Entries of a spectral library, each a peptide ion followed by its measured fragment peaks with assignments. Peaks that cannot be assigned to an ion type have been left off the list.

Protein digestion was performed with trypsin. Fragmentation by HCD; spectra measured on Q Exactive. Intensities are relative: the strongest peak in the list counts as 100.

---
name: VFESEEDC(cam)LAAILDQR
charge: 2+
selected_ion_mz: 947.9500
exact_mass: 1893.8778
mzs: [303.176, 531.286, 715.406, 786.444, 247.143, 1303.623, 219.148, 644.370, 418.203, 1174.585, 1519.699, 1059.555, 899.527, 175.118, 376.185, 1648.739, 1432.661, 277.117, 1180.482, 574.242, 217.081, 445.203, 836.331, 346.124, 592.258, 328.113, 1251.523, 463.215, 157.132, 199.070, 996.366, 364.149, 721.299, 1630.718, 249.122, 461.148, 244.091, 564.265, 1364.599, 185.128, 493.190]
intensities: [100, 98, 75, 74, 58, 53, 51, 50, 44, 43, 36, 34, 33, 27, 18, 17, 17, 14, 11, 9, 9, 8, 8, 8, 7, 7, 7, 6, 6, 6, 5, 5, 5, 3, 3, 3, 3, 3, 3, 3, 3]
ion: ["y2", "y4", "y6", "y7", "b2", "y11", "a2", "y5", "y3", "y10", "y13", "y9", "y8", "y1", "b3", "y14", "y12", "int FE", "b10", "b5-H2O", "int ES", "b4-H2O", "b7", "int ESE", "b5", "int ESE-H2O", "b11", "b4", "int LA-CO", "int ES-H2O", "b8", "int FES", "b6", "y14-H2O", "int FE-CO", "int SEED", "int DQ", "a5", "b12", "int LA", "int FESE"]
Est. probability: 90%

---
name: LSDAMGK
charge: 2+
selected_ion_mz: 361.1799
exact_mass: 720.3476
mzs: [86.097, 608.268, 204.133, 173.128, 521.236, 406.210, 147.112, 201.122, 335.172, 129.102, 274.102, 183.112, 352.177, 104.053, 84.081, 186.123, 590.258, 130.086]
intensities: [100, 31, 16, 13, 13, 10, 9, 9, 7, 7, 6, 4, 4, 4, 4, 2, 2, 2]
ion: ["immonium L/I", "y6", "y2", "a2", "y5", "y4", "y1", "b2", "y3", "y1-H2O", "int SDA", "b2-H2O", "precursor-H2O++", "immonium M", "immonium K-NH3", "y2-H2O", "y6-H2O", "y1-NH3"]
Est. probability: 99%

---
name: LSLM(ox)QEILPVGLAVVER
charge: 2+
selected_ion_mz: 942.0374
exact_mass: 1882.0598
mzs: [939.558, 1052.642, 1165.728, 175.118, 201.123, 173.128, 718.340, 1294.772, 831.426, 743.440, 813.412, 1422.831, 518.225, 461.243, 700.328, 944.513, 296.197, 573.339, 403.231, 304.160, 572.281, 502.299, 371.190, 242.149, 589.295, 910.032]
intensities: [100, 41, 24, 22, 14, 14, 13, 13, 12, 12, 11, 11, 10, 10, 9, 7, 6, 5, 5, 4, 4, 4, 4, 4, 4, 4]
ion: ["y9", "y10", "y11", "y1", "b2", "a2", "b6", "y12", "b7", "y7", "b7-H2O", "y13", "int LM(ox)QE", "b4", "b6-H2O", "b8", "b3-H2O", "y5", "y3", "y2", "b5-NH3", "y4", "int QEI", "int GLA", "b5", "precursor-CH4SO++"]
Est. probability: 99%

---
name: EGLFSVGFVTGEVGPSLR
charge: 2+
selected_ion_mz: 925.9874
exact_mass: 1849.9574
mzs: [1218.642, 915.485, 1014.556, 1404.741, 814.441, 529.308, 1161.621, 1317.715, 300.154, 175.118, 628.379, 187.071, 516.242, 672.337, 143.117, 272.158, 615.310, 819.406, 534.254, 1551.816, 429.210, 757.411, 282.144, 837.404, 201.122, 1200.626, 690.342, 235.107, 171.112, 254.149, 288.202, 217.097, 506.259, 318.179, 229.118, 286.139]
intensities: [100, 45, 31, 22, 21, 20, 19, 19, 16, 13, 10, 9, 9, 8, 5, 5, 5, 5, 5, 5, 5, 4, 4, 4, 4, 4, 4, 4, 4, 4, 3, 3, 3, 3, 3, 3]
ion: ["y12", "y9", "y10", "y14", "y8", "y5", "y11", "y13", "b3", "y1", "y6", "b2", "b5-H2O", "b7-H2O", "int GL-CO", "a3", "b6-H2O", "b8-H2O", "b5", "y15", "b4-H2O", "y7", "b3-H2O", "b8", "int VT", "y12-H2O", "b7", "int FS", "int GL", "int VGP", "y2", "int FS-H2O", "a5", "int GLF", "int EV", "int GEV"]
Est. probability: 99%

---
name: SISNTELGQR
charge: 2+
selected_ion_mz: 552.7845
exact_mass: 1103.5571
mzs: [173.128, 904.444, 201.123, 86.097, 473.281, 703.370, 360.197, 602.324, 817.414, 887.418, 175.118, 443.719, 303.176, 202.081, 87.056, 543.784, 303.127, 101.071, 288.155, 216.097, 456.257, 544.265, 84.045, 400.699]
intensities: [100, 70, 28, 19, 17, 14, 12, 12, 11, 10, 9, 8, 6, 6, 4, 3, 2, 2, 2, 2, 2, 1, 1, 1]
ion: ["a2", "y8", "b2", "immonium L/I", "y4", "y6", "y3", "y5", "y7", "y8-NH3", "y1", "y8-H2O++", "y2", "int SN", "immonium N", "precursor-H2O++", "int SNT", "immonium Q", "b3", "int NT", "y4-NH3", "precursor-NH3++", "immonium E-H2O", "y7-NH3++"]
Est. probability: 99%

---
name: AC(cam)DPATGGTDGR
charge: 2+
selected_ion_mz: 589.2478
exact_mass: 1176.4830
mzs: [831.391, 946.416, 416.200, 347.101, 232.074, 663.302, 562.255, 175.118, 232.139, 204.080, 407.195, 734.338, 473.711, 464.708, 505.231, 813.373, 616.231, 270.143, 284.123, 385.171, 230.113]
intensities: [100, 41, 32, 30, 30, 27, 24, 24, 22, 15, 11, 9, 6, 6, 5, 5, 4, 4, 3, 2, 2]
ion: ["y9", "y10", "y9++", "b3", "b2", "y7", "y6", "y1", "y2", "a2", "y9-H2O++", "y8", "y10++", "y10-H2O++", "y5", "y9-H2O", "b6", "int PAT", "int DPA", "int DPAT", "int ATG"]
Est. probability: 99%